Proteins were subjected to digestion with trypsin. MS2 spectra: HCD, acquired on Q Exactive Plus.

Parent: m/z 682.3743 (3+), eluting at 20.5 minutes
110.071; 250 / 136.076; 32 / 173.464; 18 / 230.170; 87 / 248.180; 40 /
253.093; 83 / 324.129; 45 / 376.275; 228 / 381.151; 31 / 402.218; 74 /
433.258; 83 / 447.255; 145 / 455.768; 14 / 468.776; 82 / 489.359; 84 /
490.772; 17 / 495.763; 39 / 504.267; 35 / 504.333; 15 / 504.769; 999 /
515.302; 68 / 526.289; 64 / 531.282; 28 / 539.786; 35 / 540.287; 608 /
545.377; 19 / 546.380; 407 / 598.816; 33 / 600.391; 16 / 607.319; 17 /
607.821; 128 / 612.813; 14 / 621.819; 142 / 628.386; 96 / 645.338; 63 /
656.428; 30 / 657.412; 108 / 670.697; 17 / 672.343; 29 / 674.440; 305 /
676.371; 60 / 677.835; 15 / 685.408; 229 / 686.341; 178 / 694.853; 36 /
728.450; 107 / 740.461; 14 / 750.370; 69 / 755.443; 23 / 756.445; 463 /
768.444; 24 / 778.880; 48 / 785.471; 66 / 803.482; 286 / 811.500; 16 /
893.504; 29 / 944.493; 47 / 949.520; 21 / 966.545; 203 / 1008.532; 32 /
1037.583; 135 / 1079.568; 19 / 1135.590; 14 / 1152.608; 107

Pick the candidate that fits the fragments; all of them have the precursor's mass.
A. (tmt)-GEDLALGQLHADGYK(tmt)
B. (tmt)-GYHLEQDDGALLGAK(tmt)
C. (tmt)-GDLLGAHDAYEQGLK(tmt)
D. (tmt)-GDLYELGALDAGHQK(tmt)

The answer is C. Matched b and y ions stand at 1 for A, 2 for B, 24 for C and 4 for D.

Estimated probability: 99%
Ion assignments:
imm(H) 110.071
imm(Y) 136.076
cleaved tag 230.170
int. HD 253.093
int. AHD 324.129
y1 376.275
int. GAHD 381.151
b2 402.218
b7²⁺ 447.255
y2 489.359
b8-H2O²⁺ 495.763
b8²⁺ 504.769
b3 515.302
b9-H2O²⁺ 531.282
b9²⁺ 540.287
y3 546.380
a4 600.391
b10-H2O²⁺ 612.813
b10²⁺ 621.819
b4 628.386
y9²⁺ 645.338
y4-H2O 656.428
y4-NH3 657.412
y10-NH3²⁺ 672.343
y4 674.440
p-H2O³⁺ 676.371
b5 685.408
b11²⁺ 686.341
a6 728.450
b12²⁺ 750.370
b6 756.445
b13²⁺ 778.880
y5-H2O 785.471
y5 803.482
b7 893.504
y6-NH3 949.520
y6 966.545
b8 1008.532
y7 1037.583
b9 1079.568
y8-NH3 1135.590
y8 1152.608